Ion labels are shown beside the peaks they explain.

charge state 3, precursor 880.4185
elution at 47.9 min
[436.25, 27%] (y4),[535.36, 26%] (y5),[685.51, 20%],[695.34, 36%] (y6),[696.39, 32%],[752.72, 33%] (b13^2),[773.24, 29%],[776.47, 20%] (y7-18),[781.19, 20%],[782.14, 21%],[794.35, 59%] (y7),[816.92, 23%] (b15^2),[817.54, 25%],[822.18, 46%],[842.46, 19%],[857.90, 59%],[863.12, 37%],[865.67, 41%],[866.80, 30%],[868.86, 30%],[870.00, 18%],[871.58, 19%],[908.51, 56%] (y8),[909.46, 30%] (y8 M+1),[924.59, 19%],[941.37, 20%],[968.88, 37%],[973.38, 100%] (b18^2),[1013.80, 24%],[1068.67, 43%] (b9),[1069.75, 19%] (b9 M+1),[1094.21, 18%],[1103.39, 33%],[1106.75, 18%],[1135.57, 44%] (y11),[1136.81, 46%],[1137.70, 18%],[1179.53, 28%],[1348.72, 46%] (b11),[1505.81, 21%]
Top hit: LLEGEEQRLC[Trioxidation]EGVGAVNVC[Carbamidomethyl]VSSSR
Estimated probability: 0.35
Other possibilities: none
Measured neutral mass: 2638.234 Da

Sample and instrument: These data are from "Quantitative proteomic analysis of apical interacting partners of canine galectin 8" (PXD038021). Sample: Canis lupus familiaris. Proteolysis: trypsin. Fragmentation was carried out by CID, with LTQ Orbitrap Elite as the instrument. Fragment m/z values are accurate only to about 0.5.